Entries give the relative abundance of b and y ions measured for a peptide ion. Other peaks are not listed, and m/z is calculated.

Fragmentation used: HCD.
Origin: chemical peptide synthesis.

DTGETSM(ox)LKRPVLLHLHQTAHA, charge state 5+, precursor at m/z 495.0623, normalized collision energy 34
mass = 200.103 y = 3 ion = y4++
mass = 217.082 y = 100 ion = b2
mass = 227.114 y = 86 ion = y2
mass = 264.132 y = 3 ion = y5++
mass = 298.151 y = 14 ion = y3
mass = 332.662 y = 77 ion = y6++
mass = 389.204 y = 34 ion = y7++
mass = 399.199 y = 24 ion = y4
mass = 446.254 y = 7 ion = y12+++
mass = 457.733 y = 29 ion = y8++
mass = 498.288 y = 26 ion = y13+++
mass = 514.275 y = 15 ion = y9++
mass = 527.257 y = 28 ion = y5
mass = 540.986 y = 20 ion = y14+++
mass = 570.817 y = 10 ion = y10++
mass = 578.681 y = 24 ion = y15+++
mass = 603.329 y = 6 ion = b16+++
mass = 620.352 y = 15 ion = y11++
mass = 627.693 y = 19 ion = y16+++
mass = 656.703 y = 38 ion = y17+++
mass = 664.316 y = 40 ion = y6
mass = 668.878 y = 15 ion = y12++
mass = 690.386 y = 70 ion = y18+++
mass = 733.400 y = 6 ion = y19+++
mass = 777.400 y = 14 ion = y7

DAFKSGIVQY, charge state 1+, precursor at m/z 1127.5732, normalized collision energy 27
mass = 187.071 y = 3 ion = b2
mass = 310.140 y = 10 ion = y2
mass = 334.140 y = 18 ion = b3
mass = 409.208 y = 5 ion = y3
mass = 462.235 y = 17 ion = b4
mass = 549.267 y = 39 ion = b5
mass = 606.288 y = 40 ion = b6
mass = 666.346 y = 12 ion = y6
mass = 719.372 y = 100 ion = b7
mass = 794.441 y = 29 ion = y7
mass = 818.441 y = 84 ion = b8
mass = 941.509 y = 19 ion = y8
mass = 946.499 y = 62 ion = b9
mass = 1012.546 y = 17 ion = y9

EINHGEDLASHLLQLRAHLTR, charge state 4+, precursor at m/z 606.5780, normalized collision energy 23
mass = 175.119 y = 11 ion = y1
mass = 243.134 y = 10 ion = b2
mass = 453.277 y = 22 ion = y11+++
mass = 482.288 y = 26 ion = y12+++
mass = 490.228 y = 7 ion = b9++
mass = 494.236 y = 13 ion = b4
mass = 497.799 y = 11 ion = y8++
mass = 505.967 y = 18 ion = y13+++
mass = 543.662 y = 100 ion = y14+++
mass = 554.341 y = 43 ion = y9++
mass = 582.004 y = 9 ion = y15+++
mass = 610.883 y = 58 ion = y10++
mass = 644.025 y = 49 ion = y17+++
mass = 658.815 y = 19 ion = b12++
mass = 679.412 y = 33 ion = y11++
mass = 689.712 y = 33 ion = y18+++
mass = 715.357 y = 12 ion = b13++
mass = 716.715 y = 7 ion = b19+++
mass = 722.928 y = 36 ion = y12++
mass = 727.726 y = 37 ion = y19+++
mass = 750.398 y = 8 ion = b20+++
mass = 758.447 y = 12 ion = y13++
mass = 779.386 y = 13 ion = b14++
mass = 795.327 y = 31 ion = b7
mass = 908.411 y = 7 ion = b8
mass = 979.448 y = 8 ion = b9

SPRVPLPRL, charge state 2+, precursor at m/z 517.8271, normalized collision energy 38
mass = 132.102 y = 8 ion = y1
mass = 185.092 y = 8 ion = b2
mass = 269.161 y = 8 ion = b5++
mass = 288.203 y = 2 ion = y2
mass = 325.703 y = 2 ion = b6++
mass = 341.193 y = 20 ion = b3
mass = 374.229 y = 4 ion = b7++
mass = 385.256 y = 11 ion = y3
mass = 425.785 y = 6 ion = y7++
mass = 440.262 y = 15 ion = b4
mass = 452.280 y = 26 ion = b8++
mass = 474.311 y = 11 ion = y8++
mass = 498.340 y = 4 ion = y4
mass = 537.314 y = 3 ion = b5
mass = 595.393 y = 100 ion = y5
mass = 650.398 y = 80 ion = b6
mass = 694.461 y = 40 ion = y6
mass = 747.451 y = 3 ion = b7

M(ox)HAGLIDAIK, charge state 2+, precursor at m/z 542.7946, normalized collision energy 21
mass = 147.113 y = 26 ion = y1
mass = 260.197 y = 10 ion = y2
mass = 285.102 y = 85 ion = b2
mass = 331.234 y = 27 ion = y3
mass = 356.139 y = 54 ion = b3
mass = 413.200 y = 8 ion = b8++
mass = 446.261 y = 10 ion = y4
mass = 469.277 y = 14 ion = y9++
mass = 526.244 y = 12 ion = b5
mass = 559.345 y = 14 ion = y5
mass = 639.328 y = 8 ion = b6
mass = 672.429 y = 3 ion = y6
mass = 729.451 y = 65 ion = y7
mass = 754.355 y = 23 ion = b7
mass = 800.488 y = 100 ion = y8
mass = 825.392 y = 20 ion = b8
mass = 937.547 y = 9 ion = y9
mass = 938.476 y = 32 ion = b9

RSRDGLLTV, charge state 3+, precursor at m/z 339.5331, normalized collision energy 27
mass = 118.086 y = 58 ion = y1
mass = 219.134 y = 17 ion = y2
mass = 258.138 y = 100 ion = b4++
mass = 286.649 y = 24 ion = b5++
mass = 343.191 y = 81 ion = b6++
mass = 399.733 y = 95 ion = b7++
mass = 450.257 y = 48 ion = b8++